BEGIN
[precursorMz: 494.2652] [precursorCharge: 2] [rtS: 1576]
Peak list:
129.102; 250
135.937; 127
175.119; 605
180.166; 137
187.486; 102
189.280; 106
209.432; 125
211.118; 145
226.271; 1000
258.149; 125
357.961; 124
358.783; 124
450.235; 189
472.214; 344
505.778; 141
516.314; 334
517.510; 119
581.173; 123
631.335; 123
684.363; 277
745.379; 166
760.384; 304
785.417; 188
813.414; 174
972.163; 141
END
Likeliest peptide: AREDVLER
Confidence in the match: very high
Modified residues: none
Molecular formula: C40H70N14O15
Bonds covered: 5 of 7
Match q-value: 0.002
Protein: Uncharacterized protein (CHLRE_07g350350v5, A8IU61)
Taxon: Chlamydomonas reinhardtii
Residues the ladder does not order: A1-R2, V5-L6
Interpreted peaks:
ion	m/z
y1 +R	175.12
y4 +VLE	516.31
y5 +D	631.34
y6 +E	760.38
b4	472.21
b6 +VL	684.36
b7 +E	813.41
y7-17^2	450.24
b2-17	211.12
a7	785.42

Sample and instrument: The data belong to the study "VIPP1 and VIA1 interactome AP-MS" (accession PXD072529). Species in the dataset: Synechocystis sp. PCC 6803 and Chlamydomonas reinhardtii. Experimental condition: extract: co-immunoprecipitation eluate, in-gel trypsin digest. Digestion protease: trypsin. The spectra were recorded with HCD fragmentation.